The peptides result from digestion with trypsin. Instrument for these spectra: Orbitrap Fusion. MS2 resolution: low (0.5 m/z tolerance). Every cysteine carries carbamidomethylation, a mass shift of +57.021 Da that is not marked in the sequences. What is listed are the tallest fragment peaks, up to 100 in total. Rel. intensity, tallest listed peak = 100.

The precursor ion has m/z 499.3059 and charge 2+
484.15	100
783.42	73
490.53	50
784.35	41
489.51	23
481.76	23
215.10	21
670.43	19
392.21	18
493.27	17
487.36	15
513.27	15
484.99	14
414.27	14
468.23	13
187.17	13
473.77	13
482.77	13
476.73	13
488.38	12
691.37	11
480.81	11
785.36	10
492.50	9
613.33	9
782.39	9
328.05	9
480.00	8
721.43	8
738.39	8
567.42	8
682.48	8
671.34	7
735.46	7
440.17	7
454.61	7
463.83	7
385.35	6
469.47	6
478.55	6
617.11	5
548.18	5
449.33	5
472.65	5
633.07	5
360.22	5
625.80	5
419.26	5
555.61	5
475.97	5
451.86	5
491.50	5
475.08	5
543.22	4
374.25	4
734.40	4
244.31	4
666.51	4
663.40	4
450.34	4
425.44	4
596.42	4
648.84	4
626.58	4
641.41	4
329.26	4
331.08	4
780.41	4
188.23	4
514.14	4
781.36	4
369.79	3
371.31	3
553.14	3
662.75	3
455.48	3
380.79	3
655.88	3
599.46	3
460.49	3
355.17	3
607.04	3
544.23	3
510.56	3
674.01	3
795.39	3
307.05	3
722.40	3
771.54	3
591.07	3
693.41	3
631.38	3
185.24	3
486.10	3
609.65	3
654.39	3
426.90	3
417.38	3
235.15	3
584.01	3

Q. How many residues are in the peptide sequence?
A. The peptide is 10 residues long.

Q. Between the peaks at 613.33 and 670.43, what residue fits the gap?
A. The gap is 57.10, which matches glycine (G), residue mass 57.02.

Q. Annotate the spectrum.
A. {"187.17": "a_2+", "215.10": "b_2+", "328.05": "b_3+", "374.25": "y_3+", "392.21": "y_8++", "490.53": "parent-H2O++", "613.33": "y_6+", "670.43": "y_7+", "671.34": "y_7+ isotope", "738.39": "b_8+", "783.42": "y_8+", "784.35": "y_8+ isotope"}

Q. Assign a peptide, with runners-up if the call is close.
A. TILGPAANIK
Est. probability: 0.99
Other contenders: none in contention

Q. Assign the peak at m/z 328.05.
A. m/z 328.05 is b_3+: the first 3 residues (TIL), charge 1+.

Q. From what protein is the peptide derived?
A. mitochondrial processing peptidase (KP509_02G110100, A0A8T2VL33), residues 217 to 226 (not unique: other genes encoding it, 1).